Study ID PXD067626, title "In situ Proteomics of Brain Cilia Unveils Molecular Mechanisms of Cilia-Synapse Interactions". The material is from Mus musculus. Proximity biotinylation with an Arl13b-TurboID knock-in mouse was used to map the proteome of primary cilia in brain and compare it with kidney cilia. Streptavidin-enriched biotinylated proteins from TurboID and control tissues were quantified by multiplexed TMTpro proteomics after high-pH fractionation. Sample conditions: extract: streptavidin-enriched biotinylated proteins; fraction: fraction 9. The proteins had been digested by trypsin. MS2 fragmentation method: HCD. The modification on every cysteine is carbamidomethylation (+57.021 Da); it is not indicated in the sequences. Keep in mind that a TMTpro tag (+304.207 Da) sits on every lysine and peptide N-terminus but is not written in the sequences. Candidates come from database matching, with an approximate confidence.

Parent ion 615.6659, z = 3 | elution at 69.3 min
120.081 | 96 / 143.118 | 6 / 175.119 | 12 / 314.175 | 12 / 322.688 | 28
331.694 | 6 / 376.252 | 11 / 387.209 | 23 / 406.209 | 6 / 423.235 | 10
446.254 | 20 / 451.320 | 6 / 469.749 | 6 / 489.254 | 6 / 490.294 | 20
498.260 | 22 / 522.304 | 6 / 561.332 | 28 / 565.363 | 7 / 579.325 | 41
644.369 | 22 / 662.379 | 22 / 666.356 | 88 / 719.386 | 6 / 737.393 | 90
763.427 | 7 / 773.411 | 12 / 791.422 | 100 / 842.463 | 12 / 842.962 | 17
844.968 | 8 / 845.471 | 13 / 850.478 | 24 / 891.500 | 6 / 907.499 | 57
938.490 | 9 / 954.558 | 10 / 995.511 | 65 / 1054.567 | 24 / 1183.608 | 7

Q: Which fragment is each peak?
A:
120.081,F immonium
175.119,y1
376.252,b1
406.209,y3-NH3
423.235,y3
490.294,b2
522.304,y4
561.332,b3
579.325,y5
644.369,b4-H2O
662.379,b4
666.356,y6
719.386,y7-H2O
737.393,y7
763.427,a5
773.411,b5-H2O
791.422,b5
850.478,y8
907.499,y9
938.490,b6
995.511,b7
1054.567,y10
1183.608,y11

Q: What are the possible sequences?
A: ANATEFGLASGVFTR [0.99]

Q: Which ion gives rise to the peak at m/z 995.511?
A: What appears at m/z 995.511 is b7, namely the first 7 residues (ANATEFG), charge 1+.

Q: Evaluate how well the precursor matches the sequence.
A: The m/z calculates to 615.6657, so the error is +0.3 ppm.

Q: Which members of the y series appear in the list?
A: y1, y3, y4, y5, y6, y7, y8, y9, y10 and y11.

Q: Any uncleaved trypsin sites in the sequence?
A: Missed cleavages: none.